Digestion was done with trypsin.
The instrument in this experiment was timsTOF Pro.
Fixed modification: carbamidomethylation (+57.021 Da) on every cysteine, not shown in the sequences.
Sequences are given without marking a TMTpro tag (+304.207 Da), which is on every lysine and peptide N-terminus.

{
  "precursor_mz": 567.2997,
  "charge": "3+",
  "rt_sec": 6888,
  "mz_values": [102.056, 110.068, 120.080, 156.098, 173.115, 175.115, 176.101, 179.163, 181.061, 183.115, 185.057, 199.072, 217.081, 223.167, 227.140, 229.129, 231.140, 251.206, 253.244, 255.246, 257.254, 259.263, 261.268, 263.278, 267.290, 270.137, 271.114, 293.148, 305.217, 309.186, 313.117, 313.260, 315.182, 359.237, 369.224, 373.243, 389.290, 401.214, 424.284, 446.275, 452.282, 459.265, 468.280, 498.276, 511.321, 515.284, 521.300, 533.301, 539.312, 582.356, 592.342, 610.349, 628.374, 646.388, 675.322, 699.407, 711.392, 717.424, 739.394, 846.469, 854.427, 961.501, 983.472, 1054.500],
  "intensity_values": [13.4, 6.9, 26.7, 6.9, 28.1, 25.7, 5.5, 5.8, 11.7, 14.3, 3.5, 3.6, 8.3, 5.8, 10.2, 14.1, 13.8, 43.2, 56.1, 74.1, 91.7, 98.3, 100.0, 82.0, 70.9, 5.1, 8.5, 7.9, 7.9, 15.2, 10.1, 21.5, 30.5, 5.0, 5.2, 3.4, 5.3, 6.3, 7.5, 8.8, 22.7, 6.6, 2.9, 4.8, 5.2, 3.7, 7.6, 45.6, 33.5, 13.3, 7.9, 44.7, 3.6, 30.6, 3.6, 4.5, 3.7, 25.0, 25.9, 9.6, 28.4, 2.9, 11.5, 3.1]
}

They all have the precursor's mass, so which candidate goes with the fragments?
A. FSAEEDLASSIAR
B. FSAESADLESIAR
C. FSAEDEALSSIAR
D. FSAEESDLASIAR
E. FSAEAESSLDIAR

C, peptide FSAEDEALSSIAR.

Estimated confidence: confident
Peaks accounted for:
102.06 Imm-E
120.08 Imm-F
229.13 y2-NH3
315.18 y6-NH3²⁺
359.24 y3
424.28 a1
446.28 y4
452.28 b1
511.32 a2
515.28 y5-H2O
521.30 b2-H2O
533.30 y5
539.31 b2
582.36 a3
592.34 b3-H2O
610.35 b3
628.37 y6-H2O
646.39 y6
699.41 y7-H2O
717.42 y7
739.39 b4
846.47 y8
854.43 b5
961.50 y9
983.47 b6
1054.50 b7